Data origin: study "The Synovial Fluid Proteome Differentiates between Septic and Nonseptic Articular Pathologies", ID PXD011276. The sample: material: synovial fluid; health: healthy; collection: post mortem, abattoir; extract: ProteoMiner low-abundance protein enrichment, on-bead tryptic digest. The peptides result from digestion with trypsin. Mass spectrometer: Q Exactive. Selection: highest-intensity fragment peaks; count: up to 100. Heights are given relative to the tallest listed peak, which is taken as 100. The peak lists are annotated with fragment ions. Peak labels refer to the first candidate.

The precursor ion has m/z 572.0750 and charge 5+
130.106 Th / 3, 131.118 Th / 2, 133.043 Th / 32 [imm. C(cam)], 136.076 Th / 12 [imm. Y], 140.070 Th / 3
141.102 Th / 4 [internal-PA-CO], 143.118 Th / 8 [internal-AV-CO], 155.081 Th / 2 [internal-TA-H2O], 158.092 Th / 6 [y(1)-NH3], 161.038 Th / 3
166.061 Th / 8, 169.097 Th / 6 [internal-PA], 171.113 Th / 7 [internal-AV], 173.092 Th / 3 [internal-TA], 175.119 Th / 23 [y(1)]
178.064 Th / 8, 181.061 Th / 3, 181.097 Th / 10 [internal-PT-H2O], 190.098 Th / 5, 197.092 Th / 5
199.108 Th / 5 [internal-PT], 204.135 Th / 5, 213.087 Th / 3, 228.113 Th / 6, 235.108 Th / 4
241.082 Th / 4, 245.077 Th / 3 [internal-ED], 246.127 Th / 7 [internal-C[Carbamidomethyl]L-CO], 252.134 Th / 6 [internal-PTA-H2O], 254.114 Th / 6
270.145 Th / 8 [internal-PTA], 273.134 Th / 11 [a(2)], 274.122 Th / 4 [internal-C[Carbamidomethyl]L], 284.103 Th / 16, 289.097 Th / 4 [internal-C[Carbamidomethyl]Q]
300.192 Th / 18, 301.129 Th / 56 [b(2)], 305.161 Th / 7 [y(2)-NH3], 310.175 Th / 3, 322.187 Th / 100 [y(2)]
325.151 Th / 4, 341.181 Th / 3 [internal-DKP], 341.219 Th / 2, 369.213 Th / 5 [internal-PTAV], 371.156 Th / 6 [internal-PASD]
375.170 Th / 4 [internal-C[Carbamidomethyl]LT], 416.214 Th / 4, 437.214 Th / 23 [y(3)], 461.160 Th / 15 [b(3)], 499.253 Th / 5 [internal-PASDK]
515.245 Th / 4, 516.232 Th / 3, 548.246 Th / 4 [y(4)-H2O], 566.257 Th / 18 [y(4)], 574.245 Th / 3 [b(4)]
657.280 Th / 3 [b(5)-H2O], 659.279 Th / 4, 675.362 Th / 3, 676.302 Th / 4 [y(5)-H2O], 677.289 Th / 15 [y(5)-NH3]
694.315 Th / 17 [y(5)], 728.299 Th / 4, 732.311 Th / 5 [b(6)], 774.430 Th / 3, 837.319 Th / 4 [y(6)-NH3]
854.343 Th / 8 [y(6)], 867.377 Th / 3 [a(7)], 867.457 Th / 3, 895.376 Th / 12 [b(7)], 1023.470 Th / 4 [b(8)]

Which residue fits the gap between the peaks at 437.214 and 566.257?
The spacing comes out at 129.043. That corresponds to glutamate (E), residue mass 129.043.

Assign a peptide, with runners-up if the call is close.
YHC[Carbamidomethyl]LTGYKPASDKPTAVIC[Carbamidomethyl]QEDFR 99%

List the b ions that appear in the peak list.
b2, b3, b4, b6, b7 and b8.

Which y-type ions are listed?
y1, y2, y3, y4, y5 and y6.

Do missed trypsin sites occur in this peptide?
Zero.